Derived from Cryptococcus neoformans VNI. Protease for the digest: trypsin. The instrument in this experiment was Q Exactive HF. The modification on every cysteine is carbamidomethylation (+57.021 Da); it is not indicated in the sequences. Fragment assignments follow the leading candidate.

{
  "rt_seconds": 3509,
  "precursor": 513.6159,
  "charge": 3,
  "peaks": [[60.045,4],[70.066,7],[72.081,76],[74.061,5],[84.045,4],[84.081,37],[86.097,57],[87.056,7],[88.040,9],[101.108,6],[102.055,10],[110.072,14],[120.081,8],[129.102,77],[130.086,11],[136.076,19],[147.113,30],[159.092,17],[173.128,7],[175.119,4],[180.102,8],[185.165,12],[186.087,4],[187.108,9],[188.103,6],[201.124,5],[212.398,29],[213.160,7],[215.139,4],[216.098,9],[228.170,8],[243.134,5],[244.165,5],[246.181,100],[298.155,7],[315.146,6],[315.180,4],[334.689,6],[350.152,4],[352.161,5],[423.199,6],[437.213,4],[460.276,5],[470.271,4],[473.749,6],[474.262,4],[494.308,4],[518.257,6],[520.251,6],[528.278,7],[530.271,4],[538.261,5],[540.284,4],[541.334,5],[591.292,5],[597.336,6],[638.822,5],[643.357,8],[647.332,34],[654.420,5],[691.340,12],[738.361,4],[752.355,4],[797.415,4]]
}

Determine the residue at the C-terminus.
K, that is, lysine.

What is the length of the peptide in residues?
Number of residues: 13.

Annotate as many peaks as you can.
mz,ion
147.11,y1 +K
74.06,y1(2+)
246.18,y2 +V
460.28,y4 +VD
597.34,y5 +H
334.69,y6(2+) +A
797.42,y7 +E
315.18,b2 +KW
530.27,b4 +QS
643.36,b5 +L
540.28,b9(2+)
647.33,b11(2+) +VD
129.10,y1-18
130.09,y1-17
228.17,y2-18
298.16,b2-17
638.82,b11-17(2+)
101.11,a1
173.13,int(SL-28)
185.17,int(LV-28)
188.10,int(QS-28)
201.12,int(SL)
213.16,int(LV)
216.10,int(QS)
315.15,int(WQ)
352.16,int(HVD)
423.20,int(AHVD)
437.21,int(VEAH)
60.05,imm. S
72.08,imm. V
84.05,imm. E-18
84.08,imm. K-17
86.10,imm. L/I
88.04,imm. D
102.06,imm. E
110.07,imm. H
159.09,imm. W

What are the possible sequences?
KWQSLVEAHVDVK
Assignment confidence: high
Lower-ranked matches: none

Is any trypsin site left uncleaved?
The enzyme failed to cut after K1, giving a count of 1.